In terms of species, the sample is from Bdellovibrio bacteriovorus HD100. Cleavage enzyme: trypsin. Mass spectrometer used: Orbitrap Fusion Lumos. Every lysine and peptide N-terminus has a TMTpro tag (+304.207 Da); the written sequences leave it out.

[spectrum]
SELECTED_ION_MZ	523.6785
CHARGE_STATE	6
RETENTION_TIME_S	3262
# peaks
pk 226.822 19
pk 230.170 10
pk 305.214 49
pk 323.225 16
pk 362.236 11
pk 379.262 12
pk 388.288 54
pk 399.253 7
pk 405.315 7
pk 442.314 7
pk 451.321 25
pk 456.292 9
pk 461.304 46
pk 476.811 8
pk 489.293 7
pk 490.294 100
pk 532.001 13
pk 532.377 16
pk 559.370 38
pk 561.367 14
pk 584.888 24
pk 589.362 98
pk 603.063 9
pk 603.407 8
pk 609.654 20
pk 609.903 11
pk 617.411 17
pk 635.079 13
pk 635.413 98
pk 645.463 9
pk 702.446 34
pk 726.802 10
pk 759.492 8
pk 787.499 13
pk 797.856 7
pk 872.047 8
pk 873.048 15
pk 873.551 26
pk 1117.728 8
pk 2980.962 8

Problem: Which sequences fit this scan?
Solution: GQVLVKPGTVKPHKK, almost certain

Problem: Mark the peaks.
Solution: intact tag 305.21, b1 362.24, y2++ 442.31, y1 451.32, b2 490.29, int. VK 532.38, y4++ 559.37, a3 561.37, b3 589.36, y8+++ 603.06, b6++ 617.41, y9+++ 635.41, int. LVK 645.46, b4 702.45, int. PGTVK 787.50, y4 1117.73